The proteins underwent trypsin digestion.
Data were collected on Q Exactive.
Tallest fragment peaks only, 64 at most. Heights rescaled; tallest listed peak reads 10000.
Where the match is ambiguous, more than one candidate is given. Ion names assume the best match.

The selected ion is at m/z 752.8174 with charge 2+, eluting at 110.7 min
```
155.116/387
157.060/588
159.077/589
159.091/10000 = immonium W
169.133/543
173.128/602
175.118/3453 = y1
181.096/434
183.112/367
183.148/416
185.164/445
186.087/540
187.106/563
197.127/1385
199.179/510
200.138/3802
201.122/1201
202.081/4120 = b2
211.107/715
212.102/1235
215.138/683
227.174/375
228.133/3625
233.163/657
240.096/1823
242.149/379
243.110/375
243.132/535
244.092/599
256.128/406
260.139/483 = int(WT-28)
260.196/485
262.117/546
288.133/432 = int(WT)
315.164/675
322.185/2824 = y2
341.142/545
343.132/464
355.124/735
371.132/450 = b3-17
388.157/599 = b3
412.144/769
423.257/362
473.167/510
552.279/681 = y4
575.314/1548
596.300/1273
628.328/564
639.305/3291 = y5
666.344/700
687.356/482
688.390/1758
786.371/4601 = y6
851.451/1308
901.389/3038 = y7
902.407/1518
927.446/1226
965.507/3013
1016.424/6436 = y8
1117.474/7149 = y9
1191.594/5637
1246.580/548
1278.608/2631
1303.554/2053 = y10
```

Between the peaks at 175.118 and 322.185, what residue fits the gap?
Difference 147.067, in line with phenylalanine (F) (residue mass 147.068).

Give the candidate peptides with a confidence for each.
SNWTDDFSTEFR, probability 0.99

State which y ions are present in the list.
y1, y2, y4, y5, y6, y7, y8, y9 and y10.

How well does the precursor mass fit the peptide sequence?
We calculate m/z 752.8206, so the error is -4.2 ppm.